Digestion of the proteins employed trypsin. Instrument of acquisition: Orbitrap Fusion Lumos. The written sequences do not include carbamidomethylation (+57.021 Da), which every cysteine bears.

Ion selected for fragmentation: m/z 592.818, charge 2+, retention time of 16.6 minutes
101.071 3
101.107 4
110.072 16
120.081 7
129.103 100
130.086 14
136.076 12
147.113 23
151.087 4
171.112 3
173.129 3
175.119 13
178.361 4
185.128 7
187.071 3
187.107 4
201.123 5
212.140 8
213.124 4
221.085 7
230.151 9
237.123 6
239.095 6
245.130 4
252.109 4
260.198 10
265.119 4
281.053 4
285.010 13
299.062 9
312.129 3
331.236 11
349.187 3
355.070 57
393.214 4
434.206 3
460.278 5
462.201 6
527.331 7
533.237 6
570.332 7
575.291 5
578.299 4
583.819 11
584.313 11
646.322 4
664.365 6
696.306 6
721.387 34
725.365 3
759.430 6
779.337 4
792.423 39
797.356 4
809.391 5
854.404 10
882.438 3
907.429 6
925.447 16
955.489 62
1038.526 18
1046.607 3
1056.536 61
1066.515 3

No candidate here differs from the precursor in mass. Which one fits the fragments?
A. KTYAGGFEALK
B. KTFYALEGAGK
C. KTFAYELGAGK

KTYAGGFEALK, option A.

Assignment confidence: almost certain
Labelled peaks: y(1)-H2O (129.103); y(9) (955.489); y(10) (1056.536); y(8) (792.423); y(7) (721.387); y(1) (147.113); b(10) (1038.526); b(9) (925.447); y(1)-NH3 (130.086); imm Y (136.076); p-NH3²⁺ (584.313); p-H2O²⁺ (583.819); y(3) (331.236); y(2) (260.198); b(8) (854.404); b(2) (230.151); b(2)-H2O (212.140); internal-AL (185.128); imm F (120.081); internal-TY-CO (237.123); y(6) (664.365); b(9)-H2O (907.429); y(4) (460.278); a(1) (101.107); b(6) (578.299); b(3) (393.214); internal-TY (265.119); b(2)-NH3 (213.124); b(7) (725.365)